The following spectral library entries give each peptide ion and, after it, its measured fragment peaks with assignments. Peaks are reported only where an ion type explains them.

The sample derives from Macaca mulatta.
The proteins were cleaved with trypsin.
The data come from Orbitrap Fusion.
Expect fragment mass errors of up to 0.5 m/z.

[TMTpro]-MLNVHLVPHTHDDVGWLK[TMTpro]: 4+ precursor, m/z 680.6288
450.4	31	b5++
451.3	100	y1
506.8	28	b6++
556.3	39	b7++
564.4	95	y2
565.3	20	y2 iso1
663.4	15	b3
750.4	16	y3
762.5	19	b4
804.9	43	y11++
807.4	38	y4
854.9	31	y12++
907.4	11	b13++
911.0	15	y13++
985.5	26	b15++
Est. probability: 99%

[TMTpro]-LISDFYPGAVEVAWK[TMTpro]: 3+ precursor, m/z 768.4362
451.3	44	y1
630.9	11	y9++
634.8	9	b9++
637.4	75	y2
638.3	19	y2 iso1
684.3	20	b10++
708.4	35	y3
709.4	7	y3 iso1
748.9	16	b11++
790.4	12	y4-NH3
798.4	51	b12++
807.5	6	y4
833.9	100	b13++
880.5	6	b5
927.0	32	b14++
936.5	5	y5
1043.5	39	b6
1044.5	12	b6 iso1
1268.6	6	b9
Est. probability: 99%